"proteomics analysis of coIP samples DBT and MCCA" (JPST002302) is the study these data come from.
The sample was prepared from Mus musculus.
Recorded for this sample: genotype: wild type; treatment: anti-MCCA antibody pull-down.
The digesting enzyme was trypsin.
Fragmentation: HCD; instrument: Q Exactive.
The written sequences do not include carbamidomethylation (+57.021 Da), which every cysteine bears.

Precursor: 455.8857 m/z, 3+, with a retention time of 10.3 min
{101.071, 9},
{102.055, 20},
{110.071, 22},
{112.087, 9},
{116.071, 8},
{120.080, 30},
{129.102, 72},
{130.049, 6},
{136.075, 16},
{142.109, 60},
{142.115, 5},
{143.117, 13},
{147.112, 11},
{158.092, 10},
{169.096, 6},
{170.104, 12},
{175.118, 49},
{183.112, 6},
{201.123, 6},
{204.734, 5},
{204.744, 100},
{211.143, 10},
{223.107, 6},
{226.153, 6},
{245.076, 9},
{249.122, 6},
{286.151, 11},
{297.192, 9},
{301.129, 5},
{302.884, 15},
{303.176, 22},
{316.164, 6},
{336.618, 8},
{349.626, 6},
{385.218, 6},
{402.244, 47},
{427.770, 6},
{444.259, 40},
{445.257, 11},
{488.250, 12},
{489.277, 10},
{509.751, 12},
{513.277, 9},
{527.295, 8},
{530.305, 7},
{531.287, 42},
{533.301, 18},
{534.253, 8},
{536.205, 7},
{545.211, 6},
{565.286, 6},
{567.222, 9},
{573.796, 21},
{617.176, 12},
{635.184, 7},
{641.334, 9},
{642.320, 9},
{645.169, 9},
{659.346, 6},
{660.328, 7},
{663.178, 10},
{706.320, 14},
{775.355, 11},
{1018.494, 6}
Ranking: {"KPAFM[Oxidation]DEEVQR": "99%"}
Molecular formula: C58H92N16O20S | Precursor mass error: -3.1 ppm | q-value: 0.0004 | Protein: Small ribosomal subunit protein mS22 (Mrps22, Q9CXW2) | Residues: 66-76 | Taxon: Mus musculus | Neutral mass: 1364.635 Da
Assigned peaks: Q immonium = 101.071, E immonium = 102.055, R-NH3 immonium = 112.087, F immonium = 120.080, y1-NH3 = 158.092, y1 = 175.118, b2 = 226.153, y2-NH3 = 286.151, b3 = 297.192, y2 = 303.176, PAF internal = 316.164, y3-NH3 = 385.218, y3 = 402.244, b4 = 444.259, y4-H2O = 513.277, b5-CH4SO = 527.295, y4 = 531.287, y5-H2O = 642.320, y5 = 660.328, b6 = 706.320, y6 = 775.355